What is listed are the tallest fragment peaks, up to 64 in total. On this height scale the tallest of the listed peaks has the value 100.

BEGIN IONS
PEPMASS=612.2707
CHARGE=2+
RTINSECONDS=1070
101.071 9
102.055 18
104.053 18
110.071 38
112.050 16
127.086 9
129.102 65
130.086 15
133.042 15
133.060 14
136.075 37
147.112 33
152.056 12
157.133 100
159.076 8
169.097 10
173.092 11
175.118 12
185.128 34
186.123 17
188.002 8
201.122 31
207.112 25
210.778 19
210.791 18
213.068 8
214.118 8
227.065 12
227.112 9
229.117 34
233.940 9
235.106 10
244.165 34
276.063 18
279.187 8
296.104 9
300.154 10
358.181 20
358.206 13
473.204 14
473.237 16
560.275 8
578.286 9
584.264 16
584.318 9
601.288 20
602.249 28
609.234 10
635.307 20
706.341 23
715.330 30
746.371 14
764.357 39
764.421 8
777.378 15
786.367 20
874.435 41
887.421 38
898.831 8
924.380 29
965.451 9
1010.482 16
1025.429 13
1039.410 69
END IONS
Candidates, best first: {"ALDC(+57.02)YQDNPK": "99%"}
Calculated mass: 1222.5288 Da
Source protein: MICOS complex subunit MIC19-like (LOC116301445, A0A6P8IIK0)
Protein positions: 166-175
Precursor neutral mass: 1222.527 Da
Cleavage: one end was not made by the enzyme
Stretches of unproven order: A1-L2
Fragment matches: 101.071 Q immonium, 129.102 y1-H2O, 130.086 y1-NH3, 133.042 C(cam) immonium, 136.075 Y immonium, 147.112 y1, 157.133 a2, 185.128 b2, 244.165 y2, 300.154 b3, 358.206 y3, 473.237 y4, 584.264 y5-NH3, 601.288 y5, 764.357 y6, 924.380 y7, 1039.410 y8

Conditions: Organism of origin: Actinia fragacea. Sample details: extract: SDT buffer protein extract, trypsin digest. The digesting enzyme was trypsin. Instrument and fragmentation method: Q Exactive HF, HCD.